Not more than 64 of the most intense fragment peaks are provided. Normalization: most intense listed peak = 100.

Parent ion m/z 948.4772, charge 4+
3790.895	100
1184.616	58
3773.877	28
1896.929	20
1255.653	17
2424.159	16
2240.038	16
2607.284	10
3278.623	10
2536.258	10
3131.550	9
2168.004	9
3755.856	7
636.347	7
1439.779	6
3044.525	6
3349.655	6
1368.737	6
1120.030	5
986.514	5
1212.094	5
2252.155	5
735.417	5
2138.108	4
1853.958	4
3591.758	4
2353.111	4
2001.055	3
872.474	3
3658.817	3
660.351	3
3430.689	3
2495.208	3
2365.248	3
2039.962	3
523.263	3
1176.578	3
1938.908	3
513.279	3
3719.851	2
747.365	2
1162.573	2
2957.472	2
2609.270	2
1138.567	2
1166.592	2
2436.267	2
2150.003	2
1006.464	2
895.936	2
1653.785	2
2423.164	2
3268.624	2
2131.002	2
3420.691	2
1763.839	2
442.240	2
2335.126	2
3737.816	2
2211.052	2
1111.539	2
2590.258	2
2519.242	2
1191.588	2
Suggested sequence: AKGNAAFSSGDFTTAINHFTEAIALAPTNHVLFSNR, 0.99
Modifications: none; Formula: C169H256N48O52; Precursor mass error: -1.7 ppm; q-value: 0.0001; Neutral mass: 3789.880 Da
Ions assigned: 523.26 [y4], 636.35 [y5], 735.42 [y6], 872.47 [y7], 986.51 [y8], 1184.62 [y10], 1255.65 [y11], 1368.74 [y12], 1439.78 [y13], 2001.06 [y18], 2138.11 [y19], 2252.16 [y20], 2365.25 [y21], 2436.27 [y22], 2957.47 [y27], 3044.53 [y28], 3131.55 [y29], 3278.62 [y30], 3349.66 [y31], 3420.69 [y32], 3591.76 [y34], 3719.85 [y35], 442.24 [b5], 513.28 [b6], 660.35 [b7], 1006.46 [b11], 1653.79 [b17], 895.94 [b18++], 2168.00 [b21], 1120.03 [b22++], 1176.58 [b23++], 2423.16 [b24], 1212.09 [b24++], 2536.26 [b25], 2607.28 [b26], 3268.62 [b32], 1166.59 [y10-H2O], 2150.00 [b21-H2O], 2335.13 [b23-NH3], 2519.24 [b25-NH3], 2590.26 [b26-NH3], 3790.90 [precursor]

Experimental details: In terms of species, the sample is from Arabidopsis thaliana. The sample: strain: Col-0; material: root; treatment: biotin 150 µM, 1 h; extract: streptavidin pull-down of biotinylated proteins. Proteolysis: trypsin. Which instrument? Q Exactive HF. Multiply charged fragments may be listed at their singly charged m/z, since the data were charge-deconvoluted.